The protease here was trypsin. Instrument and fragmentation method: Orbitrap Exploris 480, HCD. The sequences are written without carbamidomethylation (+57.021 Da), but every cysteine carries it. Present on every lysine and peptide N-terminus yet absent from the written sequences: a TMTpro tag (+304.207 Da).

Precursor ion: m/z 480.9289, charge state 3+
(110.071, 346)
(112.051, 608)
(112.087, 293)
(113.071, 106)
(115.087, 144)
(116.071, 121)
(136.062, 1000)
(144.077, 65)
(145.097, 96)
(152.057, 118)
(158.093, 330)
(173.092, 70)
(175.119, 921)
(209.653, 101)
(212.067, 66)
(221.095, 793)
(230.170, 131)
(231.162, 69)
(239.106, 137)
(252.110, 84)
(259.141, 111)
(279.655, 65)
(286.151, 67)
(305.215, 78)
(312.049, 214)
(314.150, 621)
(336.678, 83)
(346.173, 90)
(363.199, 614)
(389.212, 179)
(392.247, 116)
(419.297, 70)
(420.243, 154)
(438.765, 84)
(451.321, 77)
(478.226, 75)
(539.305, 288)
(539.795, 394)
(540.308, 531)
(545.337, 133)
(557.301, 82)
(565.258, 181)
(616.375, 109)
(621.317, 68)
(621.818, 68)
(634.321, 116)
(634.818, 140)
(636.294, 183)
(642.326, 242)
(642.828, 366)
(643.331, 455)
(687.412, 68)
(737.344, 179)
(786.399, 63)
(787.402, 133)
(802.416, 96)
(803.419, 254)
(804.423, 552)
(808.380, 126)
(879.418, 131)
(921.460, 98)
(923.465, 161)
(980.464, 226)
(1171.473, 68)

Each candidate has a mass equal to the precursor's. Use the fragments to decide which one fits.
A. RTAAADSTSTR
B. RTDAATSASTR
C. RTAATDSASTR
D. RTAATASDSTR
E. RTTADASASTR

Option D.

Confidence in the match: 99%
Fragment annotation: immonium R-17 at 112.087; y1-17 at 158.093; y1 at 175.119; b1^2+ at 231.162; y2-17 at 259.141; tag ion at 305.215; y3-17 at 346.173; y3 at 363.199; b6^2+ at 438.765; y4 at 478.226; b8^2+ at 539.795; b2-17 at 545.337; y5 at 565.258; b3-17 at 616.375; y6 at 636.294; b4-17 at 687.412; y7 at 737.344; y8 at 808.380; y9 at 879.418; y10 at 980.464